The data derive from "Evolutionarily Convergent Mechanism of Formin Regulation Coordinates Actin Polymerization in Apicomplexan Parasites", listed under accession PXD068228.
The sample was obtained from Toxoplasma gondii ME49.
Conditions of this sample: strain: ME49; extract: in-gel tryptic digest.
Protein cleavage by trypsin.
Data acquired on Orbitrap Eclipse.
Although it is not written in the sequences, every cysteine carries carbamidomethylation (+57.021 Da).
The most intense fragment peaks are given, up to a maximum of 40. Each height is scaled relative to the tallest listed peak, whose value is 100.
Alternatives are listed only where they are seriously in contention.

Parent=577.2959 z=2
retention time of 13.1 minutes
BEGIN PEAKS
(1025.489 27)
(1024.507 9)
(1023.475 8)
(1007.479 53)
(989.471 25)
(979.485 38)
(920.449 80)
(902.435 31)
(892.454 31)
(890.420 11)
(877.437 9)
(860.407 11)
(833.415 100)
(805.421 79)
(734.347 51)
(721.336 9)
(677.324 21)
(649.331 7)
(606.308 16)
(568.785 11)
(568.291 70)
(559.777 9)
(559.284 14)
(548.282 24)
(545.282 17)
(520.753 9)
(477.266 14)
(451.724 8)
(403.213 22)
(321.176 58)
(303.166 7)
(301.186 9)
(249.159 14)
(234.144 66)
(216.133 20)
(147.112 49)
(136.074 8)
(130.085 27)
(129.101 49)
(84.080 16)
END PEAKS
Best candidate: LYRDEGVSSK - 99%
Modified residues: none | Formula: C49H80N14O18 | Monoisotopic mass: 1152.5775 Da | Share of listed intensity explained: 90% | Backbone bonds with an ion: 9 of 9 | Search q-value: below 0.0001 | Protein match: Myosin-A (O00934)
Fragment ions: 84.080 is K-NH3 immonium; 129.101 is y1-H2O+; 130.085 is y1-NH3+; 136.074 is Y immonium; 147.112 is y1+; 216.133 is y2-H2O+; 234.144 is y2+; 249.159 is a2+; 303.166 is y3-H2O+; 321.176 is y3+; 451.724 is b8-H2O++; 477.266 is y5+; 520.753 is y9++; 548.282 is b4+; 568.291 is parent-H2O++; 568.785 is parent-NH3++; 606.308 is y6+; 649.331 is a5+; 677.324 is b5+; 721.336 is y7+; 734.347 is b6+; 805.421 is a7+; 833.415 is b7+; 860.407 is y8-NH3+; 877.437 is y8+; 892.454 is a8+; 902.435 is b8-H2O+; 920.449 is b8+; 979.485 is a9+; 989.471 is b9-H2O+; 1007.479 is b9+; 1023.475 is y9-NH3+